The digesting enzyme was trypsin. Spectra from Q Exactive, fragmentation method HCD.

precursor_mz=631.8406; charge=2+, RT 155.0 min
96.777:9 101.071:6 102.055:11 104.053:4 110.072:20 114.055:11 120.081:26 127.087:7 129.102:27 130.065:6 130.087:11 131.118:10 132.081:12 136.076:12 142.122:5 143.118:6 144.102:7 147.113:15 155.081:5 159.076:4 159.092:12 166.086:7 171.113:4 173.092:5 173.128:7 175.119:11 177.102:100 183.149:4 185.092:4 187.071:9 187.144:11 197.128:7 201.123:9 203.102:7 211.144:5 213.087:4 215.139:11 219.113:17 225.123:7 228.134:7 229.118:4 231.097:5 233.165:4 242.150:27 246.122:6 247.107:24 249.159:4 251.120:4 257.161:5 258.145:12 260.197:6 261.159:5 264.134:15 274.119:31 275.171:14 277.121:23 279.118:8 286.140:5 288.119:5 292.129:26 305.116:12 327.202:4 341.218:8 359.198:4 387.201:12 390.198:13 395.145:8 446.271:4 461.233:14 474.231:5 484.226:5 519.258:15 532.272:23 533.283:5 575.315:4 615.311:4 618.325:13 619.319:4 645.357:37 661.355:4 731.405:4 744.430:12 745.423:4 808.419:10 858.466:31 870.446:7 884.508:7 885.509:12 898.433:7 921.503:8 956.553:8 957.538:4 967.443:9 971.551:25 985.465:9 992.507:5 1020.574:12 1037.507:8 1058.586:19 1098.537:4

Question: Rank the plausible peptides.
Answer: (+57.02)-FSLNVLAADQK
Probability: 90%
Close rivals: -

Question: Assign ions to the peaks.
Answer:
a1	177.102
y6	645.357
b2-H2O	274.119
y8	858.466
y1-H2O	129.102
b2	292.129
immonium F	120.081
y9	971.551
y5	532.272
y10	1058.586
y1	147.113
a2	264.134
b4	519.258
y4	461.233
y2	275.171
y3	390.198
b5	618.325
b3-H2O	387.201
y2-NH3	258.145
y7	744.430
y1-NH3	130.087
SL internal	201.123
AD internal	187.071
SL-CO internal	173.128
LN internal	228.134
immonium Q	101.071
y2-H2O	257.161
y5 isotope	533.283
LNV internal	327.202
AD-CO internal	159.076
b5 isotope	619.319
b6	731.405
y7 isotope	745.423

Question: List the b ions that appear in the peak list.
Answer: b2, b4, b5 and b6.

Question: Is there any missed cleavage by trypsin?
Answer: Missed cleavages: none.

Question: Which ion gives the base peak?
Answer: m/z 177.102 represents a1, namely the first residue (F), charge 1+, minus CO.

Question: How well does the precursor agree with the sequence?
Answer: Referenced to the computed m/z of 631.8406, the error is 0.0 ppm.